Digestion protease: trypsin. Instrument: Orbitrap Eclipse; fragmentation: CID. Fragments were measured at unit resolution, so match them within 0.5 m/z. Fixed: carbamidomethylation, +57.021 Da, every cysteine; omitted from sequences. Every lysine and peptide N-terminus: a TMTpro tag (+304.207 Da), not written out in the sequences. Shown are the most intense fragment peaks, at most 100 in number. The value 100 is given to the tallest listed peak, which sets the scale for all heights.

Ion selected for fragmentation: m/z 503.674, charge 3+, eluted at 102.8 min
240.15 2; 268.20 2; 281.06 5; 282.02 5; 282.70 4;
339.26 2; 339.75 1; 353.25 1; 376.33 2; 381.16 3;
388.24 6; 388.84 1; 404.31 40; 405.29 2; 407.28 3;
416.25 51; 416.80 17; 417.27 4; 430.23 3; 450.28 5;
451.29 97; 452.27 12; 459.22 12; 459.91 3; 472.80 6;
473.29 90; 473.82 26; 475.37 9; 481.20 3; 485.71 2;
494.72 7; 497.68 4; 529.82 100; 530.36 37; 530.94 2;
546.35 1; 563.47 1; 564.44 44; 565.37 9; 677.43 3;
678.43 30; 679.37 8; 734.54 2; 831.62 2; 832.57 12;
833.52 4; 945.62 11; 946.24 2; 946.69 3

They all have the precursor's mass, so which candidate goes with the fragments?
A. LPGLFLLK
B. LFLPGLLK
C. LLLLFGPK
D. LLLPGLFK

B, LFLPGLLK.

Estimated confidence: 95%
Labelled peaks: {"y2^2": 282.70, "y3^2": 339.26, "b4^2": 388.24, "y5^2": 416.25, "y1": 451.29, "y1 M+1": 452.27, "y6^2": 472.80, "b7^2": 529.82, "y2": 564.44, "y3": 677.43, "b3": 678.43, "b3 M+1": 679.37, "y4": 734.54, "y5": 831.62, "b5": 832.57, "b5 M+1": 833.52, "b6": 945.62}